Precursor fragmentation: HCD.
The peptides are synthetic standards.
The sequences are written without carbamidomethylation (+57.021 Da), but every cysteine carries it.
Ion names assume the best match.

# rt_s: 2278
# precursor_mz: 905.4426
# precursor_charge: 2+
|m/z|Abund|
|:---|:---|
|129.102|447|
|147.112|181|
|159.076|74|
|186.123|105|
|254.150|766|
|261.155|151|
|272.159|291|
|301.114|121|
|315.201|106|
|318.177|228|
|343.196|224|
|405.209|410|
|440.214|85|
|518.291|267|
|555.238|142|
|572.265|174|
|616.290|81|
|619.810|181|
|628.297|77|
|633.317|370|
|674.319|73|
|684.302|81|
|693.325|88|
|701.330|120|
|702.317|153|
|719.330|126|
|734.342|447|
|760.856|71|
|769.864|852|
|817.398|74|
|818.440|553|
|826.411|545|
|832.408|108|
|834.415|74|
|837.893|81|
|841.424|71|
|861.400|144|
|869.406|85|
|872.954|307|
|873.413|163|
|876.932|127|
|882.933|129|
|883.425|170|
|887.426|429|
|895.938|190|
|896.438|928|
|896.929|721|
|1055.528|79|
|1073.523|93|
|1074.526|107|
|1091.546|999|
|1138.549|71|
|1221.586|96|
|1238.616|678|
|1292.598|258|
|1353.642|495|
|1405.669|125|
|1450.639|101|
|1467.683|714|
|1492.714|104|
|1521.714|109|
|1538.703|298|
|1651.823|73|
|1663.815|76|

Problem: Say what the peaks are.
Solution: 147.112 (y(1)+ +K), 261.155 (y(2)+ +N), 318.177 (y(3)+ +G), 405.209 (y(4)+ +S), 518.291 (y(5)+ +L), 633.317 (y(6)+ +D), 818.440 (y(8)+ +GK), 1091.546 (y(10)+ +WS), 1238.616 (y(11)+ +F), 619.810 (y(11)++), 1353.642 (y(12)+ +D), 1467.683 (y(13)+ +N), 734.342 (y(13)++), 1538.703 (y(14)+ +A), 769.864 (y(14)++), 1651.823 (y(15)+ +L), 826.411 (y(15)++), 876.932 (y(16)++ +T), 159.076 (b(2)+ +GT), 272.159 (b(3)+ +L), 343.196 (b(4)+ +A), 572.265 (b(6)+ +ND), 719.330 (b(7)+ +F), 1292.598 (b(12)+), 1405.669 (b(13)+ +L), 1492.714 (b(14)+ +S), 129.102 (y(1)-H2O+), 616.290 (y(6)-NH3+), 1073.523 (y(10)-H2O+), 1074.526 (y(10)-NH3+), 1221.586 (y(11)-NH3+), 1450.639 (y(13)-NH3+), 760.856 (y(14)-H2O++), 817.398 (y(15)-H2O++), 254.150 (b(3)-H2O+), 440.214 (b(5)-NH3+), 555.238 (b(6)-NH3+), 701.330 (b(7)-H2O+), 702.317 (b(7)-NH3+), 315.201 (a(4)+), 896.438 (prec-H2O++), 896.929 (prec-NH3++), 186.123 (GK internal), 301.114 (AND internal)

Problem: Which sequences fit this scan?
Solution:
* GTLANDFWSGKDLSGNK | firm, 99%

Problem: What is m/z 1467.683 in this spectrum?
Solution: Peak m/z 1467.683 -> y(13)+: the last 13 residues (NDFWSGKDLSGNK), charge 1+.

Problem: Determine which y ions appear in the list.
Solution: y1, y2, y3, y4, y5, y6, y8, y10, y11, y12, y13, y14, y15 and y16.

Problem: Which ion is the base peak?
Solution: The identity of the m/z 1091.546 peak is y(10)+: the last 10 residues (WSGKDLSGNK), charge 1+.

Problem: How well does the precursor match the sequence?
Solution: Error +0.7 ppm vs. calculated m/z 905.4419.